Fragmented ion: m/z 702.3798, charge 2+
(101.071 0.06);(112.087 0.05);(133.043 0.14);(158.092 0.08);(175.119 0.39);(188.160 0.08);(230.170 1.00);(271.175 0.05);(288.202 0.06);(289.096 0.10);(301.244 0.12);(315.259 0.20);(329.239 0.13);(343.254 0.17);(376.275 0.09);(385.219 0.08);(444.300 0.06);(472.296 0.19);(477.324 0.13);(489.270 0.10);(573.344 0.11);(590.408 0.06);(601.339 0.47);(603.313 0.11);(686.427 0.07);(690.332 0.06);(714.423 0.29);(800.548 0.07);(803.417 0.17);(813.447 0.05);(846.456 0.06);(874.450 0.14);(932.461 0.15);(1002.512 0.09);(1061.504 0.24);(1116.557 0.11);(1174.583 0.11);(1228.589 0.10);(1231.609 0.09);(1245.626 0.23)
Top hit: [TMT6plex]-IEEIC[Carbamidomethyl]QNLR
Est. probability: 99%
Monoisotopic mass: 1402.7441 Da
Matched intensity: 76%
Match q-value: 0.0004
Species: Homo sapiens
Neutral mass: 1402.745 Da
Order taken from the database: none
Peak annotations:
- 101.071: imm(Q)
- 112.087: imm(R-NH3)
- 133.043: imm(C(cam))
- 158.092: y1-NH3
- 175.119: y1
- 230.170: cleaved tag
- 271.175: y2-NH3
- 288.202: y2
- 289.096: int(C[Carbamidomethyl]Q)
- 315.259: a1
- 343.254: b1
- 385.219: y3-NH3
- 444.300: a2
- 472.296: b2
- 573.344: a3
- 601.339: b3
- 686.427: a4
- 690.332: y5
- 714.423: b4
- 803.417: y6
- 846.456: a5
- 874.450: b5
- 932.461: y7
- 1002.512: b6
- 1061.504: y8
- 1116.557: b7

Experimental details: Species of origin: Homo sapiens. Conditions of this sample: material: lysate mix of HEK293, K-562, HepG2 cells and placenta; method: kinobeads pull-down, TMT labelled. Digestion enzyme: trypsin.